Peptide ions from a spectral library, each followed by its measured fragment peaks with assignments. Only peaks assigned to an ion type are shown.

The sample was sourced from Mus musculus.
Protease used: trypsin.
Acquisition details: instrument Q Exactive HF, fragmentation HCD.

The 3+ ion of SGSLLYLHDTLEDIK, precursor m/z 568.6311
129.102 46 y1-H2O
130.086 28 y1-NH3
136.075 100 imm Y
145.060 30 b2
147.112 52 y1
214.082 10 b3-H2O
232.093 19 b3
242.184 4 y2-H2O
260.196 43 y2
314.206 4 internal SLL
327.167 5 b4-H2O
358.162 3 internal LED
375.226 6 y3
414.210 3 internal YLH
459.207 3 internal DTLE
485.744 10 y8^2
542.286 3 y9^2
718.391 5 y6
833.418 13 y7
970.477 15 y8
1083.565 5 y9
1246.614 4 y10
How sure: 99%

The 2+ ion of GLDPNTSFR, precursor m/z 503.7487
120.081 51 imm F
143.117 100 a2
158.092 7 y1-NH3
171.112 37 b2
175.118 60 y1
201.123 14 internal LD-CO
212.102 10 internal PN
229.117 12 internal LD
258.144 9 a3
286.139 6 b3
313.151 3 internal PNT
322.186 8 y2
352.177 3 y6-H2O^2
352.672 12 y6-NH3^2
361.185 18 y6^2
409.218 12 y3
510.264 20 y4
607.286 11 y5-NH3
624.308 32 y5
704.336 8 y6-NH3
721.360 95 y6
836.384 17 y7
How sure: 99%

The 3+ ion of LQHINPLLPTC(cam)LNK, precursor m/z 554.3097
129.102 60 y1-H2O
130.086 10 y1-NH3
133.043 9 imm C(cam)
147.112 18 y1
171.112 9 internal PT-CO
181.096 4 internal PT-H2O
183.149 32 internal PL-CO
199.107 11 internal PT
200.138 4 internal IN-CO
211.143 15 internal PL
223.155 9 internal HI-CO
228.134 4 internal IN
244.128 3 y2-NH3
246.127 12 internal C(cam)L-CO
251.150 9 internal HI
261.157 35 y2
262.085 13 internal TC(cam)
274.121 9 internal C(cam)L
303.670 28 b5^2
325.186 3 internal INP
341.126 27 internal PTC(cam)-H2O
343.684 12 b6-NH3^2
352.197 37 b6^2
359.138 34 internal PTC(cam)
365.190 15 internal HIN
366.688 29 y6^2
374.237 17 y3
379.207 38 b3
464.296 4 a4
472.221 17 internal LPTC(cam)
492.291 23 b4
534.268 20 y4
578.342 10 a5
589.313 10 b5-NH3
606.334 95 b5
635.318 22 y5
703.388 13 b6
714.360 11 y6-H2O
732.368 100 y6
788.478 5 a7
799.443 3 b7-NH3
816.463 20 b7
845.453 19 y7
How sure: 99%

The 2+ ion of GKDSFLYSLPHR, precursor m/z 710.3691
120.081 53 imm F
136.075 41 imm Y
169.097 12 b2-NH3
175.119 100 y1
186.123 38 b2
235.118 9 internal PH
283.140 16 b3-H2O
301.149 29 b3
312.175 7 y2
332.122 16 internal DSF-H2O
350.136 9 internal DSF
388.182 11 b4
392.203 32 y3-NH3
409.228 67 y3
522.310 10 y4
609.347 52 y5
772.410 99 y6
885.499 69 y7
1032.567 38 y8
1119.598 55 y9
1234.615 54 y10
How sure: 99%

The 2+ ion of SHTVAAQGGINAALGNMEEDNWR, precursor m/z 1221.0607
175.119 27 y1
225.098 100 b2
308.136 31 b3-H2O
326.145 90 b3
407.203 18 b4-H2O
425.211 26 b4
475.239 27 y3
496.252 23 b5
549.277 20 b6-H2O
695.353 19 b7
1150.462 24 y9
1263.560 17 y10
1334.559 20 y11
1519.651 27 y13
1746.765 31 y16
1945.849 28 y18
2016.917 32 y19
How sure: 99%